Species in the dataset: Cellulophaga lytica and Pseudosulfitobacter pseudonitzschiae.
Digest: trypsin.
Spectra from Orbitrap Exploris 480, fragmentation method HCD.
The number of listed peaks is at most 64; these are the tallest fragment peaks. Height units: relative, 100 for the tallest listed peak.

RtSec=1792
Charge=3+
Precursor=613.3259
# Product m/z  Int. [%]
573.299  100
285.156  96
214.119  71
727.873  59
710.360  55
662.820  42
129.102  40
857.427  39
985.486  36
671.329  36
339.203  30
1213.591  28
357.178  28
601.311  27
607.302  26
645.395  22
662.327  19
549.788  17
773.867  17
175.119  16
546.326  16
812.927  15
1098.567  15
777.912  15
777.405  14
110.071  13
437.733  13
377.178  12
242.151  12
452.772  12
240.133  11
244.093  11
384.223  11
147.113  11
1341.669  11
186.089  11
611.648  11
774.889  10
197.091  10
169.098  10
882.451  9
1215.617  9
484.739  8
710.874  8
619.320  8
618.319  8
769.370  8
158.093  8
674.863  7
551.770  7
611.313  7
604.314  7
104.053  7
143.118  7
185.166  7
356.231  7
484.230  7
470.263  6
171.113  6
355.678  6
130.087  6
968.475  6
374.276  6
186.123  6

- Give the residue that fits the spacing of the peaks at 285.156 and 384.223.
  The two peaks differ by 99.067; this matches valine (V), residue mass 99.068.

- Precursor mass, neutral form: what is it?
  1836.956 Da, i.e. (m/z − 1.00728) × 3.

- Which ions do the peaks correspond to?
  y1+ +R (175.119); y3+ +SD (377.178); y5+ +PV (573.299); y6+ +H (710.360); y7+ +F (857.427); y8+ +Q (985.486); y9+ +I (1098.567); y9++ (549.788); y10+ +D (1213.591); y10++ (607.302); y11++ +Q (671.329); y12++ +I (727.873); y13++ +V (777.405); y14++ +A (812.927); b2+ +VN (214.119); b3+ +A (285.156); b4+ +V (384.223); y1-NH3+ (158.093); y11-H2O++ (662.327); y11-NH3++ (662.820); b2-NH3+ (197.091); a2+ (186.123); a4+ (356.231); int AV-CO (143.118); int AV (171.113); int NA (186.089); int IQ (242.151); int QD (244.093); int IQD (357.178); int IQDI (470.263); imm H (110.071); y13++ 13C (777.912)

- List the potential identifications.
  * VNAVIQDIQFHPVSDR - 0.99